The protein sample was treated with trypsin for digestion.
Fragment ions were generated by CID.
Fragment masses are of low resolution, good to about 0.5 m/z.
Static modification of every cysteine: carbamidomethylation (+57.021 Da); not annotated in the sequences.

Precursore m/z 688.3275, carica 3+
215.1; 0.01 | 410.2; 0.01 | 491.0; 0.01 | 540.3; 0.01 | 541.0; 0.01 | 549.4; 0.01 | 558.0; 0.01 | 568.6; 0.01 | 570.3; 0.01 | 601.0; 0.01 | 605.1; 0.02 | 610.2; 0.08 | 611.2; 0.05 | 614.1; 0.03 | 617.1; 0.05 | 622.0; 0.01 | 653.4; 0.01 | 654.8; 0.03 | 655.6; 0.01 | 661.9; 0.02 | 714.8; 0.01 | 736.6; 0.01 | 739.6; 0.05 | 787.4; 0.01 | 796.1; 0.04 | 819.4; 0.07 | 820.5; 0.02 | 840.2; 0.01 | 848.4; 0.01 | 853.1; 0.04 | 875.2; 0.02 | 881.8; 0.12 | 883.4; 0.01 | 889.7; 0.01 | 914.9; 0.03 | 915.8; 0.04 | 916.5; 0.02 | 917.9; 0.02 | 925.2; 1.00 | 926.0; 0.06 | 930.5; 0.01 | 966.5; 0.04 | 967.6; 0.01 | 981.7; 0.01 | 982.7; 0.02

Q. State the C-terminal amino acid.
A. Lysine, i.e. K.

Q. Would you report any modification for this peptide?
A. No, there is none to report.

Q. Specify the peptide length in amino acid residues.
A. 18 residues long.

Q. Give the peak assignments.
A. 819.4 y(7), 966.5 y(8) +F, 739.6 y(12)(2+), 796.1 y(13)(2+) +I, 853.1 y(14)(2+) +N, 881.8 y(15)(2+) +G, 925.2 y(16)(2+) +S, 617.1 y(16)(3+), 654.8 y(17)(3+) +L, 915.8 y(16)-18(2+), 820.5 y(7) M+1, 967.6 y(8) M+1

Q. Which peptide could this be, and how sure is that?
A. TLSGNIDCHVFPFSHFGK - almost certain, 99%

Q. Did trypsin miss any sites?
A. No.

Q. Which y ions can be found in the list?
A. y7, y8, y12, y13, y14, y15, y16 and y17.

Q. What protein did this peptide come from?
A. Palmitoyl thioesterase CPT1C (Cpt1c, Q8BGD5, Mus musculus), residues 535 to 552.